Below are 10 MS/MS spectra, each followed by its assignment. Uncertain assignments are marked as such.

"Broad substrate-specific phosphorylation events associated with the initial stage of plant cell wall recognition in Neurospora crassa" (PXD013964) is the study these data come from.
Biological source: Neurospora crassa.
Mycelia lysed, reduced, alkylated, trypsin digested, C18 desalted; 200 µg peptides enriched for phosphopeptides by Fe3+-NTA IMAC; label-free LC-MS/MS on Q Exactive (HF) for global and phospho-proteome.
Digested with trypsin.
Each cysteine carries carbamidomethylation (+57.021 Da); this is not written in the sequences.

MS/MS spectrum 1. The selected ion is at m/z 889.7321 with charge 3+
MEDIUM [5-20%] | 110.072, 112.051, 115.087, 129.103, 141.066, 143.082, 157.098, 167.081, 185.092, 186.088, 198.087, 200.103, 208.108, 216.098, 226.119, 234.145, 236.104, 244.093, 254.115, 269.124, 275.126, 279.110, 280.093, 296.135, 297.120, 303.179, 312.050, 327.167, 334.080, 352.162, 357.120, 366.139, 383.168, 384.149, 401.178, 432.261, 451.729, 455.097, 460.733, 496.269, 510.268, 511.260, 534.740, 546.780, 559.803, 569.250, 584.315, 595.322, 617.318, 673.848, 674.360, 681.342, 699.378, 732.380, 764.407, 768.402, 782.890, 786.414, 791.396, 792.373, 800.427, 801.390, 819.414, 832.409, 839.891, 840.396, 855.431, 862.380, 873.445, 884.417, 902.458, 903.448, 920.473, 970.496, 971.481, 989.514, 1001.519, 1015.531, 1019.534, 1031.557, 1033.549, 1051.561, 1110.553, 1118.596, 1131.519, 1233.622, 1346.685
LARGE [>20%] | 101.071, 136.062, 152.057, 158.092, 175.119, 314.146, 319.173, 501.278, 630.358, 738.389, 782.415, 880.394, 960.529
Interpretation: AATTLHHSTVVDQAS[Phospho]PSSS[Phospho]PTIGSR
Estimated confidence: 90%
Modifications: phosphorylation on S15 and phosphorylation on S19 | Monoisotopic mass: 2666.1739 Da
Matched peaks: {"101.071": "imm Q", "110.072": "imm H", "115.087": "a2", "143.082": "b2", "158.092": "y1-NH3", "175.119": "y1", "226.119": "b3-H2O", "319.173": "y3", "327.167": "b4-H2O", "432.261": "y4", "451.729": "b9-H2O(2+)", "460.733": "b9(2+)", "510.268": "b10(2+)", "534.740": "y10(2+)", "559.803": "b11(2+)", "569.250": "y11-H3PO4(2+)", "595.322": "b6", "617.318": "b12(2+)", "630.358": "y6", "681.342": "b13(2+)", "699.378": "y7-H3PO4", "732.380": "b7", "786.414": "y8-H3PO4", "819.414": "b8", "839.891": "b16-H2O(2+)", "840.396": "b16-H2O(2+) 13C", "873.445": "y9-H3PO4", "902.458": "b9-H2O", "970.496": "y10-H3PO4", "1001.519": "b10-H2O", "1019.534": "b10", "1118.596": "b11", "1233.622": "b12"}

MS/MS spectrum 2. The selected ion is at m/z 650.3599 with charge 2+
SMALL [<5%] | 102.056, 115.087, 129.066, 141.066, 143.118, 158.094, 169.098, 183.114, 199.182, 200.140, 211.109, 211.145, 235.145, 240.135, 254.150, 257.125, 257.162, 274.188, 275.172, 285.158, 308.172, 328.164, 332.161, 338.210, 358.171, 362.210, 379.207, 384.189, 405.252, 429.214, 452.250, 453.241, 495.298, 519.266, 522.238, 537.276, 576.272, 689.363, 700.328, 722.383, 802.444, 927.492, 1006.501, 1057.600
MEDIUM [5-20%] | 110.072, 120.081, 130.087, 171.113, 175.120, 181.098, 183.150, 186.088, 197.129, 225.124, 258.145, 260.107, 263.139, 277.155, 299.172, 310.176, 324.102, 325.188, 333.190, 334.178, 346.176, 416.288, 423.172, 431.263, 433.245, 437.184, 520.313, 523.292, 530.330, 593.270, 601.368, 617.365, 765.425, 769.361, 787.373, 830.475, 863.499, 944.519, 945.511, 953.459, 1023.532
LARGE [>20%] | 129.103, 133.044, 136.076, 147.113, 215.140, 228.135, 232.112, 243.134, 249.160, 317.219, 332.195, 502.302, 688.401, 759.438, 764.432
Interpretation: ELLNAAASNVGIK
Estimated confidence: 90%
Modifications: none | Monoisotopic mass: 1298.7194 Da
Matched peaks: {"102.056": "a1", "129.103": "y1-H2O", "130.087": "y1-NH3", "147.113": "y1", "215.140": "a2", "225.124": "b2-H2O", "243.134": "b2", "257.125": "int(NAA)", "299.172": "int(LNA)", "317.219": "y3", "328.164": "int(NAAA)", "338.210": "b3-H2O", "358.171": "int(SNVG)", "416.288": "y4", "452.250": "b4-H2O", "523.292": "b5-H2O", "530.330": "y5", "617.365": "y6", "688.401": "y7", "759.438": "y8", "830.475": "y9", "927.492": "y10-NH3", "944.519": "y10", "1057.600": "y11"}

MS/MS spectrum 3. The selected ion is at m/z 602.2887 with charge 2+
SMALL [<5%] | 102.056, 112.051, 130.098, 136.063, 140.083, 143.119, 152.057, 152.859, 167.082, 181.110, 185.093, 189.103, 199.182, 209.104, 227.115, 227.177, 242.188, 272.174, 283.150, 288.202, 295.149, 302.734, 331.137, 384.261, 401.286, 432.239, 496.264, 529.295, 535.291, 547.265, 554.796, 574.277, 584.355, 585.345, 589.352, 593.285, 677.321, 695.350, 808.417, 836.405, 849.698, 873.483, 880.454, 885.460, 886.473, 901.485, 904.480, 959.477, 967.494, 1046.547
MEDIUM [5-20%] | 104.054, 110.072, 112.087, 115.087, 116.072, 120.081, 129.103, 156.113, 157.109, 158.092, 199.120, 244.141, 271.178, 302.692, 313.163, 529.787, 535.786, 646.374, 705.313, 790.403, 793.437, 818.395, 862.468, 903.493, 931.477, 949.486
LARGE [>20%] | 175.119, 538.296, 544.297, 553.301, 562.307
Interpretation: RSS[Phospho]FGGMLLR
Estimated confidence: 95%
Modifications: phosphorylation on S3 | Monoisotopic mass: 1202.5631 Da
Matched peaks: {"104.054": "imm M", "112.087": "imm R-NH3", "120.081": "imm F", "157.109": "y1-H2O", "158.092": "y1-NH3", "175.119": "y1", "199.182": "int(LL-CO)", "227.115": "b2-NH3", "227.177": "int(LL)", "244.141": "b2", "271.178": "y2-NH3", "288.202": "y2", "313.163": "b3-H3PO4", "384.261": "y3-NH3", "401.286": "y3", "553.301": "precursor-H3PO4(2+)", "574.277": "b6-H3PO4", "589.352": "y5", "593.285": "precursor-H2O(2+)", "646.374": "y6", "705.313": "b7-H3PO4", "793.437": "y7", "818.395": "b8-H3PO4", "862.468": "y8-H3PO4", "931.477": "b9-H3PO4", "949.486": "y9-H3PO4"}

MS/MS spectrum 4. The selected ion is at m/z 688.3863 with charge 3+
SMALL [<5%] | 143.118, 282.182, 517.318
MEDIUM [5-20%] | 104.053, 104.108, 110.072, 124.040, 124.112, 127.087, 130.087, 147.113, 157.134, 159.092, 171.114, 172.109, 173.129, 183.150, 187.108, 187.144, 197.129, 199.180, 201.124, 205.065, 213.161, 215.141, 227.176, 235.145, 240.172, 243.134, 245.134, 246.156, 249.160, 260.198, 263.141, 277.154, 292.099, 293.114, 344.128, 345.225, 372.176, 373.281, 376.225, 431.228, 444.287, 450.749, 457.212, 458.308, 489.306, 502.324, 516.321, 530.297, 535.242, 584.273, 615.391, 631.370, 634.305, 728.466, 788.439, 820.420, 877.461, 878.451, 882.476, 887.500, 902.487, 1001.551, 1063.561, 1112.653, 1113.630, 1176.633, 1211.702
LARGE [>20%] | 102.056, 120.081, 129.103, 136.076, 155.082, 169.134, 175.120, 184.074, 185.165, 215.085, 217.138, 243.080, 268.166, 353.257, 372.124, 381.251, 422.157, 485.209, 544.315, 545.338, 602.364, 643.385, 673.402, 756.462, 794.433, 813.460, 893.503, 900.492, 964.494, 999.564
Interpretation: LMPGLIYVLVSGM[Oxidation]AGSIVAR
Estimated confidence: 99%
Modifications: oxidation on M13 | Monoisotopic mass: 2062.1319 Da
Matched peaks: {"104.053": "imm M", "136.076": "imm Y", "175.120": "y1", "217.138": "a2", "245.134": "b2", "246.156": "y2", "268.166": "int(PGL)", "292.099": "int(SGM[Oxidation])", "345.225": "y3", "376.225": "int(IYV)", "381.251": "int(PGLI)", "458.308": "y4", "489.306": "int(LIYV)", "544.315": "int(PGLIY)", "545.338": "y5", "602.364": "y6", "643.385": "int(PGLIYV)", "673.402": "y7", "788.439": "b7", "813.460": "y9-CH4SO", "820.420": "y8", "877.461": "y9", "887.500": "b8", "900.492": "y10-CH4SO", "964.494": "y10", "999.564": "y11-CH4SO", "1063.561": "y11", "1176.633": "y12"}

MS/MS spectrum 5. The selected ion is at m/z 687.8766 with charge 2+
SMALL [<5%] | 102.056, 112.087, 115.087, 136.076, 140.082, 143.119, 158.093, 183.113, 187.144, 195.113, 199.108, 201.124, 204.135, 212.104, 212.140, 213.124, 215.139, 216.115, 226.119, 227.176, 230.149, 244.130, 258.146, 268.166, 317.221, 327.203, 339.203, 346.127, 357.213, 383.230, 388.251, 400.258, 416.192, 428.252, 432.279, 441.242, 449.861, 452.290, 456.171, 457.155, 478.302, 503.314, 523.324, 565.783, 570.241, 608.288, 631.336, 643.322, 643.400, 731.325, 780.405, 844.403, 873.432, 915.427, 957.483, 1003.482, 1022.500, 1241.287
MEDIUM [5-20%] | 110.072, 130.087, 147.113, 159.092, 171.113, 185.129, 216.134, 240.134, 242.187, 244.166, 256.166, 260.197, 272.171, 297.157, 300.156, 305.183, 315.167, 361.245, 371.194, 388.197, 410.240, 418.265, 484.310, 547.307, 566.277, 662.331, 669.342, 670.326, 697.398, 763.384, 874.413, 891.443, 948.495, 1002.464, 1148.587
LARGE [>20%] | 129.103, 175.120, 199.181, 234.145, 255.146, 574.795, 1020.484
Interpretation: LLKEQTDELASK
Estimated confidence: 99%
Modifications: none | Monoisotopic mass: 1373.7402 Da
Matched peaks: {"102.056": "imm E", "129.103": "y1-H2O", "130.087": "y1-NH3", "147.113": "y1", "199.181": "a2", "216.134": "y2-H2O", "227.176": "b2", "234.145": "y2", "305.183": "y3", "346.127": "int(TDE)", "357.213": "b6(2+)", "400.258": "y4-H2O", "418.265": "y4", "484.310": "b4", "547.307": "y5", "565.783": "y10-H2O(2+)", "566.277": "y10-NH3(2+)", "574.795": "y10(2+)", "631.336": "y11(2+)", "662.331": "y6", "763.384": "y7", "873.432": "y8-H2O", "874.413": "y8-NH3", "891.443": "y8", "957.483": "b8", "1002.464": "y9-H2O", "1020.484": "y9", "1148.587": "y10"}

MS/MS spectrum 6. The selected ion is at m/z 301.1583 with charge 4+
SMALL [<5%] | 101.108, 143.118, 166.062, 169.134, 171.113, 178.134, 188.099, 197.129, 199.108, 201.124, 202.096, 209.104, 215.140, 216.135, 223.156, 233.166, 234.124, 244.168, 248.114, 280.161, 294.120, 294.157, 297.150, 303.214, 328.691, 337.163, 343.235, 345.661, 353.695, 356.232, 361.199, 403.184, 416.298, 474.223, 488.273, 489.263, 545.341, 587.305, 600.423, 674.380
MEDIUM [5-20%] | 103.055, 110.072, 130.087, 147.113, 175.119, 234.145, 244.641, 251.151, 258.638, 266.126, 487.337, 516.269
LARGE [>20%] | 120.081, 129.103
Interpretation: LHAGHAFSFSK
Estimated confidence: 99%
Modifications: none | Monoisotopic mass: 1200.6040 Da
Matched peaks: {"101.108": "imm K", "110.072": "imm H", "120.081": "imm F", "129.103": "y1-H2O", "130.087": "y1-NH3", "147.113": "y1", "209.104": "int(HA)", "216.135": "y2-H2O", "223.156": "a2", "234.145": "y2", "251.151": "b2", "258.638": "b5(2+)", "266.126": "int(HAG)", "294.157": "b6(2+)", "337.163": "int(AGHA)", "361.199": "b4-H2O", "403.184": "int(HAGH)", "488.273": "a5", "516.269": "b5", "587.305": "b6"}

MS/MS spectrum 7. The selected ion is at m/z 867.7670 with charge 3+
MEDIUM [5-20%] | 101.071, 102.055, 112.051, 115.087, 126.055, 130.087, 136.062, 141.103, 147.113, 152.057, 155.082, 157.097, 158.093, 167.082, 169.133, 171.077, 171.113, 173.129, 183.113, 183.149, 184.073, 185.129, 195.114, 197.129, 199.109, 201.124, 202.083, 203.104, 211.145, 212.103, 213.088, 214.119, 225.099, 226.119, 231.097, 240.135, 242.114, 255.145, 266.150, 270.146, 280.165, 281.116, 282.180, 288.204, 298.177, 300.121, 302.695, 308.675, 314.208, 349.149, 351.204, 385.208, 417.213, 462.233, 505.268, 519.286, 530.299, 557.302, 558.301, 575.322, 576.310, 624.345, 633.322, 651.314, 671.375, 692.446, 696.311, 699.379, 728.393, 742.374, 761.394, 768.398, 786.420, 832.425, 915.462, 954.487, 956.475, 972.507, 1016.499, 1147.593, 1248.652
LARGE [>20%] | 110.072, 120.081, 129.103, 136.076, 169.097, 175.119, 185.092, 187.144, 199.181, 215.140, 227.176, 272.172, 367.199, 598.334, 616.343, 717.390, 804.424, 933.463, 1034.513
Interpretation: LLSNFLGGST[Phospho]PSVTLTESTPSGSIR
Estimated confidence: 45%
Could also be: LLSNFLGGSTPS[Phospho]VTLTESTPSGSIR (25%); LLSNFLGGS[Phospho]TPSVTLTESTPSGSIR (25%)
Matched peaks, taking the likeliest candidate: {"102.055": "imm E", "120.081": "imm F", "158.093": "y1-NH3", "175.119": "y1", "184.073": "int(GGS-H2O)", "199.181": "a2", "202.083": "int(GGS)", "227.176": "b2", "242.114": "int(PSG)", "288.204": "y2", "308.675": "y6(2+)", "314.208": "b3", "349.149": "int(SNF)", "385.208": "int(PSVT)", "462.233": "int(LSNF)", "519.286": "y5", "575.322": "b5", "598.334": "y6-H2O", "616.343": "y6", "671.375": "b6-NH3", "699.379": "y7-H2O", "717.390": "y7", "728.393": "b7-NH3", "786.420": "y8-H2O", "804.424": "y8", "915.462": "y9-H2O", "933.463": "y9", "972.507": "b10-H3PO4", "1016.499": "y10-H2O", "1034.513": "y10", "1147.593": "y11", "1248.652": "y12"}

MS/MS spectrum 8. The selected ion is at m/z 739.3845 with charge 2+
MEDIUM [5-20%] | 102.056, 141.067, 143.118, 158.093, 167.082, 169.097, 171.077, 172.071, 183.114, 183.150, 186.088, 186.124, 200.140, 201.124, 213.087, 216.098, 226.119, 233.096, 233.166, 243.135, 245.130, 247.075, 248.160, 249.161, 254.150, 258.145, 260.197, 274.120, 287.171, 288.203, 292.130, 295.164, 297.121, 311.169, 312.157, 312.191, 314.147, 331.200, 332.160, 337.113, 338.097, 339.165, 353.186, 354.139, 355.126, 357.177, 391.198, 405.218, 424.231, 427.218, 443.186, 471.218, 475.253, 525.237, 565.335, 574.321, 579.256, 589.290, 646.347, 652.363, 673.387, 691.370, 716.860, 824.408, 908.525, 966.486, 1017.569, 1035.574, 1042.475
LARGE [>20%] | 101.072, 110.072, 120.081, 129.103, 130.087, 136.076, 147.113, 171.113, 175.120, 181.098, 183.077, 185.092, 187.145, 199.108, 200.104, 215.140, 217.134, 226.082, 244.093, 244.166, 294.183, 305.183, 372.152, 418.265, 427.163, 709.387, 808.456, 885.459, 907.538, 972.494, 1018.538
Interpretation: AQNEQVVGSFLGTK
Estimated confidence: 99%
Modifications: none | Monoisotopic mass: 1476.7573 Da
Matched peaks: {"101.072": "imm Q", "102.056": "imm E", "120.081": "imm F", "129.103": "y1-H2O", "130.087": "y1-NH3", "147.113": "y1", "183.077": "b2-NH3", "200.104": "b2", "248.160": "y2", "274.120": "int(GSF-H2O)", "287.171": "y3-H2O", "292.130": "int(GSF)", "297.121": "b3-NH3", "305.183": "y3", "314.147": "b3", "339.165": "int(EQV-H2O)", "354.139": "int(QNE-H2O)", "357.177": "int(EQV)", "372.152": "int(QNE)", "391.198": "int(VGSF)", "418.265": "y4", "443.186": "b4", "471.218": "int(NEQV)", "565.335": "y5", "652.363": "y6", "691.370": "y7-H2O", "709.387": "y7", "808.456": "y8", "907.538": "y9", "1017.569": "y10-H2O", "1018.538": "y10-NH3", "1035.574": "y10", "1042.475": "b10-H2O"}

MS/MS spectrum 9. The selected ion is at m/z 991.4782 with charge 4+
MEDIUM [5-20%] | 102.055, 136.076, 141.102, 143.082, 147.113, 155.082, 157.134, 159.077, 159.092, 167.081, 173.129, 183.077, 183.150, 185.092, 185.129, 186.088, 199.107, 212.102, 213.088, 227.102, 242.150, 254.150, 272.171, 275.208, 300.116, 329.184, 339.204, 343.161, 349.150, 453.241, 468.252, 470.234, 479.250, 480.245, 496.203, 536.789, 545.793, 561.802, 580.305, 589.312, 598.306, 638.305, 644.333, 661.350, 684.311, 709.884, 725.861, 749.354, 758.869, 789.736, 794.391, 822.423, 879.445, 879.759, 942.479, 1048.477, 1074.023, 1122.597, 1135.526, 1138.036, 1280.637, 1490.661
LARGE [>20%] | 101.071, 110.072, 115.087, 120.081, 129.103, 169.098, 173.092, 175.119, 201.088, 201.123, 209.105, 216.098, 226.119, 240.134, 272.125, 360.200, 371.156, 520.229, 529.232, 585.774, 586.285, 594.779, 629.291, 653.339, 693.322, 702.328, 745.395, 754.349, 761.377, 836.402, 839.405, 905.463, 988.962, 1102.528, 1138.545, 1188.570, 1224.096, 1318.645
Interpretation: AHNRLS[Phospho]NTTLSQIATAGGLPSDAVPNEFDRYPEQGR
Estimated confidence: 45%
Could also be: AHNRLSNT[Phospho]TLSQIATAGGLPSDAVPNEFDRYPEQGR (25%); AHNRLSNTT[Phospho]LSQIATAGGLPSDAVPNEFDRYPEQGR (15%); AHNRLSNTTLS[Phospho]QIATAGGLPSDAVPNEFDRYPEQGR (15%)
Matched peaks, taking the likeliest candidate: {"101.071": "imm Q", "102.055": "imm E", "110.072": "imm H", "120.081": "imm F", "136.076": "imm Y", "155.082": "int(AT-H2O)", "157.134": "int(IA-CO)", "167.081": "int(PS-H2O)", "173.092": "int(AT)", "173.129": "int(LS-CO)", "175.119": "y1", "185.092": "int(PS)", "185.129": "int(IA)", "186.088": "int(QG)", "199.107": "int(PE-CO)", "201.123": "int(LS)", "209.105": "b2", "212.102": "int(PN)", "216.098": "int(NT)", "227.102": "int(PE)", "242.150": "int(QI)", "329.184": "int(LSQ)", "360.200": "y3", "371.156": "b6-H2O(2+)", "453.241": "y7(2+)", "479.250": "b4", "529.232": "b9-H2O(2+)", "545.793": "b10-H3PO4(2+)", "585.774": "b10-H2O(2+)", "586.285": "y5", "589.312": "b11-H3PO4(2+)", "594.779": "b10(2+)", "629.291": "b11-H2O(2+)", "638.305": "b11(2+)", "653.339": "b12-H3PO4(2+)", "661.350": "b6-H3PO4", "693.322": "b12-H2O(2+)", "702.328": "b12(2+)", "709.884": "b13-H3PO4(2+)", "745.395": "b14-H3PO4(2+)", "749.354": "y6", "754.349": "y12(2+)", "758.869": "b13(2+)", "794.391": "b14(2+)", "836.402": "b15-NH3(2+)", "839.405": "y14(2+)", "905.463": "y7", "988.962": "y17(2+)", "1074.023": "y19(2+)", "1102.528": "y20(2+)", "1138.036": "y21(2+)", "1138.545": "y21(2+) 13C", "1188.570": "b10", "1224.096": "y23(2+)", "1280.637": "y24(2+)", "1490.661": "y12-NH3"}

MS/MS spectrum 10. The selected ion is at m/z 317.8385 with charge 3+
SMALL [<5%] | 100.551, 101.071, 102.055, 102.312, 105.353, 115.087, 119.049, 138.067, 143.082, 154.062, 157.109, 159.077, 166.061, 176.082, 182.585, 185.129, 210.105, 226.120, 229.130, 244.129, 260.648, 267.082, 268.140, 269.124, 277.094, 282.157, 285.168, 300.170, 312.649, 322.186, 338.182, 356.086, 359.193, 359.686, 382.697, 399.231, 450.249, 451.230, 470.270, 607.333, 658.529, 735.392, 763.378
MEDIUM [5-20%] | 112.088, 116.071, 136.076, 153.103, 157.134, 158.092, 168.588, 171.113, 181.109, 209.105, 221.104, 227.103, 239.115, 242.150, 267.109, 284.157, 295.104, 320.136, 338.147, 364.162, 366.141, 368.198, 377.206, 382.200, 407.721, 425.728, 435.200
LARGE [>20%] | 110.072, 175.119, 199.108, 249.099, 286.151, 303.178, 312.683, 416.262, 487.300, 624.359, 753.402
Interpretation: TPEHALQR
Estimated confidence: 99%
Modifications: none | Monoisotopic mass: 950.4934 Da
Matched peaks: {"101.071": "imm Q", "102.055": "imm E", "110.072": "imm H", "112.088": "imm R-NH3", "157.109": "y1-H2O", "157.134": "int(AL-CO)", "158.092": "y1-NH3", "171.113": "a2", "175.119": "y1", "181.109": "int(HA-CO)", "185.129": "int(AL)", "199.108": "b2", "209.105": "int(HA)", "227.103": "int(PE)", "239.115": "int(EH-CO)", "242.150": "int(LQ)", "249.099": "int(EH-H2O)", "267.109": "int(EH)", "284.157": "y7(3+)", "285.168": "y2-H2O", "286.151": "y2-NH3", "303.178": "y2", "312.683": "y5(2+)", "320.136": "int(EHA-H2O)", "322.186": "int(HAL)", "338.147": "int(EHA)", "364.162": "int(PEH)", "368.198": "y6-H2O(2+)", "377.206": "y6(2+)", "416.262": "y3", "425.728": "y7(2+)", "435.200": "int(PEHA)", "450.249": "int(HALQ)", "451.230": "int(EHAL)", "470.270": "y4-NH3", "487.300": "y4", "607.333": "y5-NH3", "624.359": "y5", "735.392": "y6-H2O", "753.402": "y6"}